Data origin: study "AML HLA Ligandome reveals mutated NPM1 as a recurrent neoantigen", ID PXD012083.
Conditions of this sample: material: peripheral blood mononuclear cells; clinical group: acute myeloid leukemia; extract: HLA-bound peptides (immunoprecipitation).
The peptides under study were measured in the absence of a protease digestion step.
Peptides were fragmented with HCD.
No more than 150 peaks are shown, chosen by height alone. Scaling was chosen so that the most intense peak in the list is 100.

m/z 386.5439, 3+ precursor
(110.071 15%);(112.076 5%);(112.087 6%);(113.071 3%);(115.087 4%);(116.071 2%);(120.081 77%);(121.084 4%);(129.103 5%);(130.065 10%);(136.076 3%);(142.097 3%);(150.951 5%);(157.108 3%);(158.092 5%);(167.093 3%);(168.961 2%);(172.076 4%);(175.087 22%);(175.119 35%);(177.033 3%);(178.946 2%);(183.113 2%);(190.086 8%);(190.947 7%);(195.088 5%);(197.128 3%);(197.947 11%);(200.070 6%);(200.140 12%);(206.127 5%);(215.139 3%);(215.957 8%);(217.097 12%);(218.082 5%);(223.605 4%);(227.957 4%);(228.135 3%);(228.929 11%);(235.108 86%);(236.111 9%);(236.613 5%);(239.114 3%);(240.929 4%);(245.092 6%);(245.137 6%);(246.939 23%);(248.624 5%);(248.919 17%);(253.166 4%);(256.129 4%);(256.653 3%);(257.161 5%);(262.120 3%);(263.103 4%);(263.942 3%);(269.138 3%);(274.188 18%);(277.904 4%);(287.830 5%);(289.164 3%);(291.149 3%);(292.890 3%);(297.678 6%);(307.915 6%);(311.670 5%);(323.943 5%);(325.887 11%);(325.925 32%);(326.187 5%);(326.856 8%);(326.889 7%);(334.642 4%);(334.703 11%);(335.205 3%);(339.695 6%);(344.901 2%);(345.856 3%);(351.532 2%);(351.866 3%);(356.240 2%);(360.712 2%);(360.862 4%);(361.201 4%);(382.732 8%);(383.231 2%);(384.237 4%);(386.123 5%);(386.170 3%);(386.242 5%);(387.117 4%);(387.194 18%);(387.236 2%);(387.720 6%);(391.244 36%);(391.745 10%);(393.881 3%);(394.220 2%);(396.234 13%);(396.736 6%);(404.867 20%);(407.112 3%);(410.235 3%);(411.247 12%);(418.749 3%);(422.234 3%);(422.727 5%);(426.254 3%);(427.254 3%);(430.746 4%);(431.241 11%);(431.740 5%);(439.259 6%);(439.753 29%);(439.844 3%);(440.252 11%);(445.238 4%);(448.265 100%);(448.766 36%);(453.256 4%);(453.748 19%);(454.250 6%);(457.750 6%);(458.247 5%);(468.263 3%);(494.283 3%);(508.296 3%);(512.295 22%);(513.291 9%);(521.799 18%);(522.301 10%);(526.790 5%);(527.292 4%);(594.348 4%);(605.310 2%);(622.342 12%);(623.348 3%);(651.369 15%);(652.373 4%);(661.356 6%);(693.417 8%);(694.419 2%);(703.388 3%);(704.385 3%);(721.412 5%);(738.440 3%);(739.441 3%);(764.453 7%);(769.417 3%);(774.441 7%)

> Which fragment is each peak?
175.12	y1 +R
274.19	y2 +V
411.25	y3 +H
206.13	y3++
512.30	y4 +T
256.65	y4++
334.70	y5++ +R
391.24	y6++ +L
448.27	y7++ +N
521.80	y8++ +F
263.10	b2 +DF
157.11	y1-H2O
158.09	y1-NH3
257.16	y2-NH3
494.28	y4-H2O
651.37	y5-NH3
326.19	y5-NH3++
764.45	y6-NH3
382.73	y6-NH3++
439.26	y7-H2O++
439.75	y7-NH3++
513.29	y8-NH3++
245.09	b2-H2O
235.11	a2
200.14	int NL-CO
228.14	int NL
239.11	int TH
262.12	int FN
384.24	int NLR
110.07	Imm-H
112.09	Imm-R-NH3
120.08	Imm-F
121.08	Imm-F isotope
236.11	a2 isotope
335.21	y5++ isotope
383.23	y6-NH3++ isotope
391.75	y6++ isotope
440.25	y7-NH3++ isotope
448.77	y7++ isotope
522.30	y8++ isotope
652.37	y5-NH3 isotope

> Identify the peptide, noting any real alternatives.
{"DFNLRTHVR": "high"}

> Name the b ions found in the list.
b2.